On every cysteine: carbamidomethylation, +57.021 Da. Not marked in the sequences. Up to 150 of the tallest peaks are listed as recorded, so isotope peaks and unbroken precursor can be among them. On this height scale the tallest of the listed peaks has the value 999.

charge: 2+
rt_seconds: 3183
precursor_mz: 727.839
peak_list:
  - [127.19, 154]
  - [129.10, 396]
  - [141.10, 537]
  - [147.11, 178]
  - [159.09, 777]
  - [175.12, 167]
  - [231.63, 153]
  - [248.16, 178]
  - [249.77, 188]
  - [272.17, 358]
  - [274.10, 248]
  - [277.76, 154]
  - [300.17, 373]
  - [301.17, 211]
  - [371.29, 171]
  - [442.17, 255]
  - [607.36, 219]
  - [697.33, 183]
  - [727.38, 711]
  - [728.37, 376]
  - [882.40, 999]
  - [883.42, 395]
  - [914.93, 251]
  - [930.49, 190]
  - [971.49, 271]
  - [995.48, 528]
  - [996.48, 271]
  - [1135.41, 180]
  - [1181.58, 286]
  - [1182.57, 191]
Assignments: 175.12 y1, 607.36 y5, 882.40 y7, 995.48 y8, 1181.58 y9, 274.10 b3, 442.17 b4-H2O, 272.17 WI-CO internal, 300.17 WI internal, 159.09 Imm-W, 996.48 y8 M+1, 1182.57 y9 M+1
Ranking:
1. DGTWICDYIVGR - 0.90
Molecular formula: C64H95N17O20S; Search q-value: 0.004; Measured neutral mass: 1453.663 Da; Stretches of unproven order: D1-T3, C6-D7, Y8-G11

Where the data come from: The sample was prepared from Caenorhabditis elegans. Sample details: material: embryos; treatment: heat stress (26 °C); extract: GFP-Trap immunoprecipitation. The peptides come from proteins digested with trypsin. Recorded with HCD fragmentation (instrument: Orbitrap Exploris 480).